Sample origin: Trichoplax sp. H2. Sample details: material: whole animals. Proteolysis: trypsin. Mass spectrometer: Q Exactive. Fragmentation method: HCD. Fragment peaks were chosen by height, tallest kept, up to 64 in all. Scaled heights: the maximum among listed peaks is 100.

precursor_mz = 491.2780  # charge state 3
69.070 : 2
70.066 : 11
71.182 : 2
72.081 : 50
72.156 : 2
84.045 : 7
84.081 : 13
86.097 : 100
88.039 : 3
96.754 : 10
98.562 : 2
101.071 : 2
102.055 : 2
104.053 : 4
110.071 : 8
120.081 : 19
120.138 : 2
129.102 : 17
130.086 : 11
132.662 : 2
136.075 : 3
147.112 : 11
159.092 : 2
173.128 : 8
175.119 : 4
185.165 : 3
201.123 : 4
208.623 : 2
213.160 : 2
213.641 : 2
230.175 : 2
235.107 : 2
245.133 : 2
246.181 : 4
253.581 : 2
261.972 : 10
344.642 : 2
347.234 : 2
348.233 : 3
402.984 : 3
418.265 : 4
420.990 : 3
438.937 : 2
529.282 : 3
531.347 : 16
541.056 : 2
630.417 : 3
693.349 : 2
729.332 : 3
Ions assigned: 147.11 -> y1, 246.18 -> y2, 347.23 -> y3, 418.27 -> y4, 531.35 -> y5, 630.42 -> y6, 729.33 -> b8, 129.10 -> y1-H2O, 130.09 -> y1-NH3, 201.12 -> y4-NH3²⁺, 185.17 -> int. LV-CO, 213.16 -> int. LV, 70.07 -> immonium P, 72.08 -> immonium V, 84.08 -> immonium K-NH3, 86.10 -> immonium L/I, 88.04 -> immonium D, 104.05 -> immonium M
Call: MPSAGIGDLVLATVK - 99%
Calculated monoisotopic mass: 1470.8116 Da | Mass error: +0.4 ppm | Share of listed intensity explained: 69%